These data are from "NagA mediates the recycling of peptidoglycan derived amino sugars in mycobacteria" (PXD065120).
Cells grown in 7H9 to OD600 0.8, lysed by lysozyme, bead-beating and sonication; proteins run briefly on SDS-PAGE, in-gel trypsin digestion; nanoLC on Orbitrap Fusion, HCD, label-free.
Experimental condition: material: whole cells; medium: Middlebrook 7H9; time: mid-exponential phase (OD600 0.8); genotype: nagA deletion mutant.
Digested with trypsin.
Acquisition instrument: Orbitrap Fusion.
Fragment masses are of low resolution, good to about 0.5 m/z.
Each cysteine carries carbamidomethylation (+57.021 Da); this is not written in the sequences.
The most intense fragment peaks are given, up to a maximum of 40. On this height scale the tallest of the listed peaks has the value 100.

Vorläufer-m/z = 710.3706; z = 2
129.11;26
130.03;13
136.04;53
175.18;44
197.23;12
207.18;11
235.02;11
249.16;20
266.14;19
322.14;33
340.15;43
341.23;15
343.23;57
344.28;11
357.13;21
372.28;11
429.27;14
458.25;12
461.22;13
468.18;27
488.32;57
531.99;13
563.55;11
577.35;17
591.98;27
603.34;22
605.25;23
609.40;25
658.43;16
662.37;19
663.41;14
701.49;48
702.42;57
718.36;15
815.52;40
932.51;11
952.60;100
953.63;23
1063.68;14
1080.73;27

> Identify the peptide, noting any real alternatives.
1. SDHQHIVDVLTR, probability 0.99

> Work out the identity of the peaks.
y1 175.18
b3-H2O 322.14
b3 340.15
y3-NH3 372.28
b4 468.18
y4 488.32
y9-H2O^2 531.99
a5 577.35
y5 603.34
b5 605.25
y10^2 609.40
parent-H2O^2 701.49
y6 702.42
b6 718.36
y7 815.52
b8 932.51
y8 952.60
y8 isotope 953.63
y9-NH3 1063.68
y9 1080.73

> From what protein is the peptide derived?
SnoaL-like domain-containing protein (MSMEI_6412, I7FV73), residues 2 to 13.

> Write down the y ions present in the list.
y1, y4, y5, y6, y7, y8, y9 and y10.

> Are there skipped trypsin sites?
No missed cleavages.

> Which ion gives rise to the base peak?
It is y8 at m/z 952.60: the last 8 residues (HIVDVLTR), charge 1+.